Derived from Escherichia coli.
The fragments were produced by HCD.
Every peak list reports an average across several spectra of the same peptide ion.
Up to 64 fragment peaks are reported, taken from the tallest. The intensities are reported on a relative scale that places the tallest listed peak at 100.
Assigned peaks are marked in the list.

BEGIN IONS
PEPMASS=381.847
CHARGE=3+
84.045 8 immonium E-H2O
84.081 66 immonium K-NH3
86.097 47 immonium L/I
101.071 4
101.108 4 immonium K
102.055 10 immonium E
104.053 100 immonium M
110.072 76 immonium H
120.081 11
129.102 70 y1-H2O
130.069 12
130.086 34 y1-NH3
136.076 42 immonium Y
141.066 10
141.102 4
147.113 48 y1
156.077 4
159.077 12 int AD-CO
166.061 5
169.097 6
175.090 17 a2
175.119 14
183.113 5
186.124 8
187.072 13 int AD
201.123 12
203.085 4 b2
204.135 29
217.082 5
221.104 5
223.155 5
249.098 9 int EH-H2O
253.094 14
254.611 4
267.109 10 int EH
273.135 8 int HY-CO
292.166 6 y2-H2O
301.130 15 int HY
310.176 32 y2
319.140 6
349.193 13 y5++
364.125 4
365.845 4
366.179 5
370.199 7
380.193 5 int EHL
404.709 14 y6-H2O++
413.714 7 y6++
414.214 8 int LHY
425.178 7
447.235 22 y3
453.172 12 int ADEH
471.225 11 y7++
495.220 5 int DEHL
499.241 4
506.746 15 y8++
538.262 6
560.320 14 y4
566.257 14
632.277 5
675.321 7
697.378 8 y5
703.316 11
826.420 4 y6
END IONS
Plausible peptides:
- MADEHLHYK (high)
Modified residues: none
Elemental formula: C50H74N14O15S
Protein: Omega-amidase YafV (yafV, Q47679)
Location: 113-121
Species: Escherichia coli